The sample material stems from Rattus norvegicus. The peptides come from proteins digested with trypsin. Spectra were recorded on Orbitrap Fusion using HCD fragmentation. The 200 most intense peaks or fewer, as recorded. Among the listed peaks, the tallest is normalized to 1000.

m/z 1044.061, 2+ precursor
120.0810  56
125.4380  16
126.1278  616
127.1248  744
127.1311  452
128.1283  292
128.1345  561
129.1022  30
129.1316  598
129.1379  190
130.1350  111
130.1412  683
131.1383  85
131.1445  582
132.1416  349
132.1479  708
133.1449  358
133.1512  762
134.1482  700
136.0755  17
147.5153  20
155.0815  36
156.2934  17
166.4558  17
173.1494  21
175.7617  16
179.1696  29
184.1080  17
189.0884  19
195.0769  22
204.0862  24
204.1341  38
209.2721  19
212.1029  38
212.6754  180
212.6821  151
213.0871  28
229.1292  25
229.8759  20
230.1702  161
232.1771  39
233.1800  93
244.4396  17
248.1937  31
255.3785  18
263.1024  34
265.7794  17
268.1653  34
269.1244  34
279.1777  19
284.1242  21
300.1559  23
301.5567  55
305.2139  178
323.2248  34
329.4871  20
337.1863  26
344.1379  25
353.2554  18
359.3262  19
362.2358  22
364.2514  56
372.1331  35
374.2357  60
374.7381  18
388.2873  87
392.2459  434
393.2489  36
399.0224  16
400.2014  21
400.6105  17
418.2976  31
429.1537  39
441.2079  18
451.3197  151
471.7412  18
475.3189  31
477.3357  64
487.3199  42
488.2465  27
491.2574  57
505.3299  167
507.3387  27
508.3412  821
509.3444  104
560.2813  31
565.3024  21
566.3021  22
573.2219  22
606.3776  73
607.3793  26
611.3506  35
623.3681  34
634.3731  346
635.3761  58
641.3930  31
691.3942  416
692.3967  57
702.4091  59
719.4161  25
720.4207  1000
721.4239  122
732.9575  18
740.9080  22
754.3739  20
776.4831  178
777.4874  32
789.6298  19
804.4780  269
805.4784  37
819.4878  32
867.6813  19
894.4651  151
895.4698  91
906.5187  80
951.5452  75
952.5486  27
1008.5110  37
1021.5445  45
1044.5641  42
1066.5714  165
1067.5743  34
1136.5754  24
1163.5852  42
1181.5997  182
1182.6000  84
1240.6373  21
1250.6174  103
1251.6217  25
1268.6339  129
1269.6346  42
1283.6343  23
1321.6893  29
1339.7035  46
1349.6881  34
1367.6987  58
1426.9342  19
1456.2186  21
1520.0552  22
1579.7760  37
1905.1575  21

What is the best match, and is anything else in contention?
(tmtpro)-SLEGIFDDSVPDGK(tmtpro) (99%)

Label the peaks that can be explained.
y(1) 451.3197; y(2) 508.3412; y(3) 623.3681; y(4) 720.4207; y(5) 819.4878; y(6) 906.5187; y(7) 1021.5445; y(8) 1136.5754; y(9) 1283.6343; b(1) 392.2459; b(2) 505.3299; b(3) 634.3731; b(4) 691.3942; b(5) 804.4780; b(6) 951.5452; b(7) 1066.5714; b(8) 1181.5997; b(9) 1268.6339; b(10) 1367.6987; b(12) 1579.7760; y(4)-H2O 702.4091; y(8)-NH3++ 560.2813; b(2)-H2O 487.3199; b(8)-H2O 1163.5852; b(9)-H2O 1250.6174; b(10)-H2O 1349.6881; a(1) 364.2514; a(2) 477.3357; a(3) 606.3776; a(5) 776.4831; a(9) 1240.6373; a(10) 1339.7035; int(PD) 213.0871; int(FD) 263.1024; int(LEG) 300.1559; imm(F) 120.0810; intact tag 305.2139; reporter 126.1278; reporter 127.1248; reporter 127.1311; reporter 128.1283; reporter 128.1345; reporter 129.1316; reporter 129.1379; reporter 130.1350; reporter 130.1412; reporter 131.1383; reporter 131.1445; reporter 132.1416; reporter 132.1479; reporter 133.1449; reporter 133.1512; reporter 134.1482; b(1) 13C 393.2489; y(2) 13C 509.3444; a(3) 13C 607.3793; b(3) 13C 635.3761; b(4) 13C 692.3967; y(4) 13C 721.4239; a(5) 13C 777.4874; b(5) 13C 805.4784; b(6) 13C 952.5486; b(7) 13C 1067.5743; b(8) 13C 1182.6000; b(9)-H2O 13C 1251.6217; b(9) 13C 1269.6346

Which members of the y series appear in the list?
y1, y2, y3, y4, y5, y6, y7, y8 and y9.

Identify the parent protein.
TIAM Rac1 associated GEF 1 (Tiam1, A0ABK0LCY7), residues 744 to 757.